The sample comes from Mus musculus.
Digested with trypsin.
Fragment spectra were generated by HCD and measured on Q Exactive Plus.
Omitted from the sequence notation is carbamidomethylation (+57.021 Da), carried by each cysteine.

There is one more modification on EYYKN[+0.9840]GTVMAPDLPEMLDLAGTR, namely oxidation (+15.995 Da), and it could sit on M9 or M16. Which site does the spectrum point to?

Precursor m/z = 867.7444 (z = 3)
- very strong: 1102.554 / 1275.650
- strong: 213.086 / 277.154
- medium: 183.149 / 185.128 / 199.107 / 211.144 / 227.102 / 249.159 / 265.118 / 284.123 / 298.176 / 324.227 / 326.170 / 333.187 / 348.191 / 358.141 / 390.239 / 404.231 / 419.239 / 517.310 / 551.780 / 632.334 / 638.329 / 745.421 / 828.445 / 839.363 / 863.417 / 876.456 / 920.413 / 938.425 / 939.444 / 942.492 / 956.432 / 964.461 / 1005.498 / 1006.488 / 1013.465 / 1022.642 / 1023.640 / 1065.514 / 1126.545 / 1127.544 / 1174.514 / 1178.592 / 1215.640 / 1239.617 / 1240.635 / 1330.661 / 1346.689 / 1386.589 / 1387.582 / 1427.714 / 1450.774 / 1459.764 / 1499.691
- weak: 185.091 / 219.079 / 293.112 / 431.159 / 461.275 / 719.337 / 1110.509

With the modification on M9 there is a fit to y8 at 876.456, y10 at 1102.554 and y13 at 1427.714; with it on M16 there is not. The location is M9: EYYKN[+0.9840]GTVM[+15.9949]APDLPEMLDLAGTR.

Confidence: 90%
Annotation: 183.149 [LP-CO internal], 185.091 [PD-CO internal], 185.128 [LA internal], 199.107 [PE-CO internal], 211.144 [LP internal], 213.086 [PD internal], 219.079 [M[+15.9949]A internal], 227.102 [PE internal], 265.118 [a2], 284.123 [b4-NH3²⁺], 293.112 [b2], 326.170 [PDL internal], 333.187 [y3], 358.141 [PEM internal], 431.159 [M[+15.9949]APD internal], 517.310 [y5], 551.780 [y10²⁺], 632.334 [y6], 745.421 [y7], 839.363 [b7-H2O], 876.456 [y8], 938.425 [b8-H2O], 956.432 [b8], 1005.498 [y9], 1102.554 [y10], 1110.509 [b10-CH4SO], 1174.514 [b10], 1215.640 [y11], 1330.661 [y12], 1386.589 [b12], 1387.582 [b12 iso1], 1427.714 [y13]